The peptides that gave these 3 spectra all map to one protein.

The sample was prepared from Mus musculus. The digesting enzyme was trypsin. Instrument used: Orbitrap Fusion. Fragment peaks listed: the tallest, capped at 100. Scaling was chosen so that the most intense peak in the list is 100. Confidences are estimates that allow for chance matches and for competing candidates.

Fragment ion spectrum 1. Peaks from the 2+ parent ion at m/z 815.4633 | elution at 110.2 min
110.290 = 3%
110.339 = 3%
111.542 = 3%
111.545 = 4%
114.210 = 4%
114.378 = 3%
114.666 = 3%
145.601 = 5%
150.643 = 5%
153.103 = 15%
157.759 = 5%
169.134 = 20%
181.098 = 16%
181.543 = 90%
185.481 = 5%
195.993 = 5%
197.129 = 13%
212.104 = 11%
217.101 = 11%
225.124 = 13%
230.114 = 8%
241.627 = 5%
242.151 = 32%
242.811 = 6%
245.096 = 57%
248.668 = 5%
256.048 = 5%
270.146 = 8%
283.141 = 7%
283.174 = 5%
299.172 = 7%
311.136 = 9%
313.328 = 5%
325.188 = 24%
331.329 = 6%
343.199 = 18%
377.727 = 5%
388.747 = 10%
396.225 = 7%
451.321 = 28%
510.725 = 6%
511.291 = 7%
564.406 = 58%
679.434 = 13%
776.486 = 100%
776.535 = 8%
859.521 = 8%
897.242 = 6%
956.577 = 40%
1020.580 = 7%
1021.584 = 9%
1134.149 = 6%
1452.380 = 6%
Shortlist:
- LQTAPVPM(ox)PDLK(tmtpro) (near certain)
Annotated peaks:
  169.134 int(PV-CO)
  197.129 int(PV)
  212.104 int(QT-H2O)
  217.101 int(PM(ox)-CO)
  225.124 b(2)-NH3
  230.114 int(QT)
  242.151 b(2)
  245.096 int(PM(ox))
  270.146 int(TAP)
  325.188 b(3)-H2O
  343.199 b(3)
  396.225 b(4)-H2O
  451.321 y(1)
  511.291 b(5)
  564.406 y(2)
  679.434 y(3)
  776.486 y(4)
  859.521 y(5)-CH4SO
  956.577 y(6)-CH4SO
  1020.580 y(6)
  1021.584 y(6) isotope

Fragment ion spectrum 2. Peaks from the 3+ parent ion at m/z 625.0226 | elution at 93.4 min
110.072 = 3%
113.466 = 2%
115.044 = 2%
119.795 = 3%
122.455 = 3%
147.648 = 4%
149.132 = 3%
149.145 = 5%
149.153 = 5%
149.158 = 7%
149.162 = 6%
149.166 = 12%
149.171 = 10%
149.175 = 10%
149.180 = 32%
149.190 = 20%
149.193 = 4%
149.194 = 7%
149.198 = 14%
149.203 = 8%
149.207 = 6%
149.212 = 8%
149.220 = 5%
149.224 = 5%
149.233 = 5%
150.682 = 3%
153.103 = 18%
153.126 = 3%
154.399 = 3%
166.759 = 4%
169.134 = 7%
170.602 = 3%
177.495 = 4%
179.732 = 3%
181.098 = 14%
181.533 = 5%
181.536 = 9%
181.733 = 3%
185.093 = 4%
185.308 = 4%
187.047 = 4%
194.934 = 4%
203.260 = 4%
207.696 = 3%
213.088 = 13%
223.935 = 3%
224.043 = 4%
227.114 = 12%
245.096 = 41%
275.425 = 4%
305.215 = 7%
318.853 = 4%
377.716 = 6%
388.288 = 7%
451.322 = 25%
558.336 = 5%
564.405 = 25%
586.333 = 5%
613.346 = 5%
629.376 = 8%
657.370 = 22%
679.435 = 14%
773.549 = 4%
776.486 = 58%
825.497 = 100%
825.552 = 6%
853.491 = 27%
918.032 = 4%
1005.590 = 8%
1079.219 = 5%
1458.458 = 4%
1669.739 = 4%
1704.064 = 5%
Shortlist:
- SRLQTAPVPM(ox)PDLK(tmtpro) (near certain)
Annotated peaks:
  170.602 b(3)-NH3++
  227.114 b(2)-NH3
  305.215 cleaved tag
  377.716 b(7)++
  451.322 y(1)
  558.336 a(5)
  564.405 y(2)
  586.333 b(5)
  629.376 a(6)
  657.370 b(6)
  679.435 y(3)
  776.486 y(4)
  825.497 a(8)
  853.491 b(8)

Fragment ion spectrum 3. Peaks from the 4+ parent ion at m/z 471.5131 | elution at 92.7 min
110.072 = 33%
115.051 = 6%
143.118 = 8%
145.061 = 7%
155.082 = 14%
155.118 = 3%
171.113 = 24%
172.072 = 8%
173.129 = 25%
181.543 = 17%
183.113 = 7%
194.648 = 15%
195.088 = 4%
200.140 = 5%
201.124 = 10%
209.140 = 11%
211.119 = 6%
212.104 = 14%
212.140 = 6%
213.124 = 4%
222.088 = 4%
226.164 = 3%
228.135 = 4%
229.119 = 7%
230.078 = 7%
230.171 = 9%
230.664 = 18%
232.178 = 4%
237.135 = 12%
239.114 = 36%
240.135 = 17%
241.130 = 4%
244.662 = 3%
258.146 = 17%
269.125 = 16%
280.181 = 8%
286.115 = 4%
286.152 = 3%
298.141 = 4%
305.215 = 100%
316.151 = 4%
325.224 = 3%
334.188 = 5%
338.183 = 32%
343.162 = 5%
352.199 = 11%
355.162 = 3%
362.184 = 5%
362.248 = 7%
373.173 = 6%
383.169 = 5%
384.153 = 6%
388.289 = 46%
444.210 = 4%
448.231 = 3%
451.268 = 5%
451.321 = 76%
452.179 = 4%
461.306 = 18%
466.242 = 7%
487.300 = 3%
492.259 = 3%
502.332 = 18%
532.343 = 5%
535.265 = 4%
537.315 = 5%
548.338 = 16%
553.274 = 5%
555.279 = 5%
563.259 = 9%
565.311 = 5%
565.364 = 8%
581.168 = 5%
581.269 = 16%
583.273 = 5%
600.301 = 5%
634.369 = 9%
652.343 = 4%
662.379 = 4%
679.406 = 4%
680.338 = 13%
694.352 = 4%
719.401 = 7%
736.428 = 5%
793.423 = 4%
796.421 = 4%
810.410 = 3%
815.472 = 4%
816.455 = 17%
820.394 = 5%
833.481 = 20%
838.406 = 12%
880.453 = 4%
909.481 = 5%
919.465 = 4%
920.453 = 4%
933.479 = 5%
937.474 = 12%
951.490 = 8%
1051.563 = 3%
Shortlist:
- IGSLDNITHVPGGGNK(tmtpro) (near certain)
Annotated peaks:
  110.072 Imm-H
  143.118 a(2)
  171.113 b(2)
  172.072 int(GGG)
  212.104 int(PGG)
  226.164 y(1)++
  240.135 b(3)-H2O
  258.146 b(3)
  269.125 int(PGGG)
  286.115 int(GGGN)
  298.141 int(SLD-H2O)
  305.215 cleaved tag
  316.151 int(SLD)
  334.188 int(HVP)
  338.183 int(THV)
  343.162 int(LDN)
  352.199 int(ITH)
  373.173 int(GSLD)
  383.169 int(PGGGN)
  444.210 int(DNIT)
  451.268 int(ITHV)
  451.321 y(1)
  466.242 int(NITH)
  548.338 y(2)-NH3
  565.364 y(2)
  583.273 b(6)-NH3
  600.301 b(6)
  662.379 y(4)-NH3
  679.406 y(4)
  719.401 y(5)-NH3
  736.428 y(5)
  796.421 b(8)-H2O
  816.455 y(6)-NH3
  833.481 y(6)
  933.479 b(9)-H2O
  951.490 b(9)

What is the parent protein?
Microtubule-associated protein tau (Mapt, P10637).

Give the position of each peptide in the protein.
SRLQTAPVPMPDLK (533-546), LQTAPVPMPDLK (535-546), IGSLDNITHVPGGGNK (646-661).

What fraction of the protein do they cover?
30 out of 733 residues (4%).